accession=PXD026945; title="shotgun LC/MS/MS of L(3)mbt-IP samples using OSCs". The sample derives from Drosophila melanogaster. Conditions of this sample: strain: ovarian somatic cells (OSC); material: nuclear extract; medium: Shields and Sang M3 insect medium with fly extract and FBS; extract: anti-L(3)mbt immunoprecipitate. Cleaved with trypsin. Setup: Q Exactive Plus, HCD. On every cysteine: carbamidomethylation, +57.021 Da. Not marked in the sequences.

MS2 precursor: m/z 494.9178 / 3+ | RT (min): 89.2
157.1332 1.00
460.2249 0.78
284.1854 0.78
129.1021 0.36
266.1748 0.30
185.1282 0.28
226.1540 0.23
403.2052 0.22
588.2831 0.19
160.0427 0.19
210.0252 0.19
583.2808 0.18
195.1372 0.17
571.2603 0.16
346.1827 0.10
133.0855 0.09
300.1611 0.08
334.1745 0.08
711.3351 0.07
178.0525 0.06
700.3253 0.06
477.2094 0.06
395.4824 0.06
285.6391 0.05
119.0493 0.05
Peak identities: y4 (346.18); y5 (403.21); y6 (460.22); y7 (588.28); b2 (185.13); y7-NH3 (571.26); a2 (157.13); int(PK) (226.15); int(PKQND) (583.28)
Best hit: ALPKQNDQQGGGGGR
Posterior probability: 0.90
Alternative assignments: n/a
Formula: C59H99N23O22
Precursor error: -1.3 ppm
Bonds covered: 5 of 14
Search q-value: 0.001
Residues the ladder does not order: A1-L2, P3-Q8, G12-R15